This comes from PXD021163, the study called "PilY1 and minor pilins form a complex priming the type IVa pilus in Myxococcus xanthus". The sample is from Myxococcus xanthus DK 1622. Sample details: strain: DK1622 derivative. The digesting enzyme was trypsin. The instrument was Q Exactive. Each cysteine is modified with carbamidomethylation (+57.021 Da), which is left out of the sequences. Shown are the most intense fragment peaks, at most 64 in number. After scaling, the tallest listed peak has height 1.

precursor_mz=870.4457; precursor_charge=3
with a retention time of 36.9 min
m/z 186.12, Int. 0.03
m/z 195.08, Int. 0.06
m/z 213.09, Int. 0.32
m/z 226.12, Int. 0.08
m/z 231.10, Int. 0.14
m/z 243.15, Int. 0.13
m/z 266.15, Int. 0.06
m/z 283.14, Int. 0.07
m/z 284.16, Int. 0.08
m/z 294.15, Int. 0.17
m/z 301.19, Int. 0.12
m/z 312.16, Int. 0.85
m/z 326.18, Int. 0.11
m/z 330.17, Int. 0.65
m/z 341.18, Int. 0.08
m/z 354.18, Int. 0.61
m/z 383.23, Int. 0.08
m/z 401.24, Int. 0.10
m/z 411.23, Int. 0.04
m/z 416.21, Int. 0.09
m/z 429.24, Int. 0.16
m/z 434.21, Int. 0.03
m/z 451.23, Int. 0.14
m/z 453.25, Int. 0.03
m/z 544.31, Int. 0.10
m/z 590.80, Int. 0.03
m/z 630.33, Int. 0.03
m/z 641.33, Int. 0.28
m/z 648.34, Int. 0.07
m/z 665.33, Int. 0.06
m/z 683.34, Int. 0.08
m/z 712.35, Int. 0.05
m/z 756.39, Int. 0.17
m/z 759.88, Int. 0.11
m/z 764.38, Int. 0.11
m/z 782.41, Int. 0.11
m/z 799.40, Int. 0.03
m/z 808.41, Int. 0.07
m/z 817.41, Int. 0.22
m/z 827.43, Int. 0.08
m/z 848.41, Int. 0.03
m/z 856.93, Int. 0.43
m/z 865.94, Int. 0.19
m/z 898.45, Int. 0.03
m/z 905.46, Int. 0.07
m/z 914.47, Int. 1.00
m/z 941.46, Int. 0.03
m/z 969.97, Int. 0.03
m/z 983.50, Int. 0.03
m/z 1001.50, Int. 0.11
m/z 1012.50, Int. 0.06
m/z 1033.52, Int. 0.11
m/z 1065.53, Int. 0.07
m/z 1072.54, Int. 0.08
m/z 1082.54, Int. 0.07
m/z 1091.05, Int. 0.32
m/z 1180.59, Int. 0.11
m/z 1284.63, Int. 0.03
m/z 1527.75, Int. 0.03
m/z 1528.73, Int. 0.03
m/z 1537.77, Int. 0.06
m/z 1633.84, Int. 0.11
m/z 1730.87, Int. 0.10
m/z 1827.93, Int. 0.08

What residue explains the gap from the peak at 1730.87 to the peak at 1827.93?
A difference of 97.06 is observed; it matches proline (P), residue mass 97.05.

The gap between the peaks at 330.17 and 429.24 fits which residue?
The spacing comes out at 99.07. That corresponds to valine (V), residue mass 99.07.

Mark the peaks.
301.19 y(3) +GKP, 416.21 y(4) +D, 544.31 y(5) +K, 756.39 y(7) +PD, 827.43 y(8) +A, 1012.50 y(10) +NA, 1180.59 y(12) +PA, 590.80 y(12)^2, 641.33 y(13)^2 +T, 817.41 y(17)^2, 1730.87 y(18) +P, 865.94 y(18)^2, 1827.93 y(19) +P, 914.47 y(19)^2, 1091.05 y(23)^2, 231.10 b(2) +ET, 330.17 b(3) +V, 429.24 b(4) +V, 782.41 b(8), 284.16 y(3)-NH3, 1065.53 y(11)-H2O, 683.34 y(14)-NH3^2, 759.88 y(16)-H2O^2, 808.41 y(17)-H2O^2, 856.93 y(18)-H2O^2, 905.46 y(19)-H2O^2, 1033.52 y(22)-H2O^2, 1082.54 y(23)-NH3^2, 213.09 b(2)-H2O, 312.16 b(3)-H2O, 411.23 b(4)-H2O, 401.24 a(4), 186.12 GK internal, 226.12 QP internal, 283.14 GQP internal, 341.18 PDK internal, 354.18 PAGQ internal, 451.23 PAGQP internal

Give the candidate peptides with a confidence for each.
ETVVPAGQPPPPGTTPANAAPDKDGKP
Match confidence: 99%
Next best: n/a

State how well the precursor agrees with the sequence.
m/z calculated: 870.4450. Resulting error: +0.8 ppm.